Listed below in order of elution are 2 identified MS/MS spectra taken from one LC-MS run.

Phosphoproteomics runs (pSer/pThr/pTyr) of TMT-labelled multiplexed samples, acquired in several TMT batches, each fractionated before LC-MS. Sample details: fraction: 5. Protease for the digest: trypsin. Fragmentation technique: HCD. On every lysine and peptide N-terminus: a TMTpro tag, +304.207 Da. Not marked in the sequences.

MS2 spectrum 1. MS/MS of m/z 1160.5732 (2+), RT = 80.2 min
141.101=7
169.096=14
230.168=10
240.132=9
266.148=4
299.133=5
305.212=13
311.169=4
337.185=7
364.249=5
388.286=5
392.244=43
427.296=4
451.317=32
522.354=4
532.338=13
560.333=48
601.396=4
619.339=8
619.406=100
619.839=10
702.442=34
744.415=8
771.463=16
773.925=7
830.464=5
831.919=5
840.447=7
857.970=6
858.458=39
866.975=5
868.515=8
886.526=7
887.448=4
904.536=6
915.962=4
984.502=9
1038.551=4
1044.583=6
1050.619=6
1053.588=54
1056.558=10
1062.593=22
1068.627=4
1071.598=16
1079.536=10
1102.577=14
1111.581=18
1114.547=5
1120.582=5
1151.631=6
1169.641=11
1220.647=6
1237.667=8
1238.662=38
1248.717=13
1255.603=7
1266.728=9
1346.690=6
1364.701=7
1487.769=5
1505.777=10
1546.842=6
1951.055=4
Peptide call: SPAPSNPTLS(ph)PST(ph)PAK
Chance of being right: 0.95
Fragment annotation:
141.101=7 (int PA-CO)
169.096=14 (int PA)
230.168=10 (?)
240.132=9 (?)
266.148=4 (int PAP)
299.133=5 (int PSN)
305.212=13 (cleaved tag)
311.169=4 (?)
337.185=7 (?)
364.249=5 (a1)
388.286=5 (?)
392.244=43 (b1)
427.296=4 (?)
451.317=32 (y1)
522.354=4 (y2)
532.338=13 (a3)
560.333=48 (b3)
601.396=4 (y3-H2O)
619.339=8 (?)
619.406=100 (y3)
619.839=10 (?)
702.442=34 (y4-H3PO4)
744.415=8 (b5)
771.463=16 (?)
773.925=7 (?)
830.464=5 (a6)
831.919=5 (y13-H3PO4^2)
840.447=7 (b6-H2O)
857.970=6 (?)
858.458=39 (b6)
866.975=5 (?)
868.515=8 (?)
886.526=7 (y6-H3PO4)
887.448=4 (y5)
904.536=6 (?)
915.962=4 (y15-H3PO4^2)
984.502=9 (y6)
1038.551=4 (b8-H2O)
1044.583=6 (?)
1050.619=6 (?)
1053.588=54 (?)
1056.558=10 (b8)
1062.593=22 (?)
1068.627=4 (?)
1071.598=16 (?)
1079.536=10 (?)
1102.577=14 (?)
1111.581=18 (precursor-H3PO4^2)
1114.547=5 (?)
1120.582=5 (?)
1151.631=6 (b9-H2O)
1169.641=11 (b9)
1220.647=6 (?)
1237.667=8 (?)
1238.662=38 (b10-H3PO4)
1248.717=13 (?)
1255.603=7 (?)
1266.728=9 (?)
1346.690=6 (?)
1364.701=7 (y10-H3PO4)
1487.769=5 (?)
1505.777=10 (?)
1546.842=6 (?)
1951.055=4 (?)

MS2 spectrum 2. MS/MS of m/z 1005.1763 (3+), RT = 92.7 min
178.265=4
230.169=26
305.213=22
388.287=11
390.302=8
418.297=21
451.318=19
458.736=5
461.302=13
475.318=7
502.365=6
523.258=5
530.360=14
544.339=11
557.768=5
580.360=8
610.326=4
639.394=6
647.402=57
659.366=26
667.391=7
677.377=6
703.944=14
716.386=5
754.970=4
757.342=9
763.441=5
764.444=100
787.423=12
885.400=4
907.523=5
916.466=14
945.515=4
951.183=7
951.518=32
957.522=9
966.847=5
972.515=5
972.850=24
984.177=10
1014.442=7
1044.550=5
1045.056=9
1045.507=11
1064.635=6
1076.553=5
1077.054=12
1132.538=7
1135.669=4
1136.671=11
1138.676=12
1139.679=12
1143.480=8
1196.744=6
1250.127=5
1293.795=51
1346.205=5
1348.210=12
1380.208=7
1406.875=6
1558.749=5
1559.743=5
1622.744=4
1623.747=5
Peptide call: LGS(ph)DGAEESM(ox)ETLPKPSEK
Chance of being right: 0.98
Fragment annotation:
178.265=4 (?)
230.169=26 (?)
305.213=22 (cleaved tag)
388.287=11 (?)
390.302=8 (a1)
418.297=21 (b1)
451.318=19 (y1)
458.736=5 (?)
461.302=13 (?)
475.318=7 (b2)
502.365=6 (int PK-CO)
523.258=5 (?)
530.360=14 (int PK)
544.339=11 (b3-H3PO4)
557.768=5 (?)
580.360=8 (y2)
610.326=4 (?)
639.394=6 (?)
647.402=57 (y6^2)
659.366=26 (b4-H3PO4)
667.391=7 (y3)
677.377=6 (?)
703.944=14 (y7^2)
716.386=5 (b5-H3PO4)
754.970=4 (?)
757.342=9 (b4)
763.441=5 (?)
764.444=100 (y4)
787.423=12 (b6-H3PO4)
885.400=4 (b6)
907.523=5 (?)
916.466=14 (b7-H3PO4)
945.515=4 (?)
951.183=7 (?)
951.518=32 (?)
957.522=9 (?)
966.847=5 (?)
972.515=5 (precursor-H3PO4^3)
972.850=24 (?)
984.177=10 (?)
1014.442=7 (b7)
1044.550=5 (?)
1045.056=9 (?)
1045.507=11 (b8-H3PO4)
1064.635=6 (?)
1076.553=5 (b15-H3PO4^2)
1077.054=12 (b15-H3PO4^2 isotope)
1132.538=7 (b9-H3PO4)
1135.669=4 (?)
1136.671=11 (?)
1138.676=12 (?)
1139.679=12 (?)
1143.480=8 (b8)
1196.744=6 (y5)
1250.127=5 (?)
1293.795=51 (y6)
1346.205=5 (?)
1348.210=12 (?)
1380.208=7 (?)
1406.875=6 (y7)
1558.749=5 (?)
1559.743=5 (?)
1622.744=4 (b13-H3PO4)
1623.747=5 (b13-H3PO4 isotope)